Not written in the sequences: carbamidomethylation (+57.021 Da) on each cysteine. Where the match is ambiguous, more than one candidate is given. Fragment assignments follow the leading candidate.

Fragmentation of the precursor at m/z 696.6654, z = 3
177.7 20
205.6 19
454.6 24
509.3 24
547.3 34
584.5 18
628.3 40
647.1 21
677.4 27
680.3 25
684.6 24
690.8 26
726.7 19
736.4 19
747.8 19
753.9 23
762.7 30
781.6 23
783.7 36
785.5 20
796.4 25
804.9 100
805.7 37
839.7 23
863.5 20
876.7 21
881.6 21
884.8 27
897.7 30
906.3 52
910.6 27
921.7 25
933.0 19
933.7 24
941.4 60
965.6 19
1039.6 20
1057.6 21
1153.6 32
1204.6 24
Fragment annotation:
- 454.6: y4
- 781.6: y7
- 910.6: y8
- 1039.6: y9
- 1153.6: y10
- 804.9: y15^2
- 690.8: precursor-H2O^3
Sequences that fit:
1. SMTCPSTGLNEEDLVHIGK, 0.90
Modifications: only the fixed ones
Chemical formula: C86H142N24O32S2
Theoretical neutral mass: 2086.9663 Da
Protein match: 2-oxoglutarate dehydrogenase complex component E1 (OGDH, A0A6J0UEZ2)
Organism: Pogona vitticeps
Observed mass: 2086.974 Da

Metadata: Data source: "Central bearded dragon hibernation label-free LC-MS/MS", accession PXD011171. organism=Pogona vitticeps. Proteolytic enzyme: trypsin. Instrument | Orbitrap Fusion Lumos. MS2 resolution: low (0.5 m/z tolerance).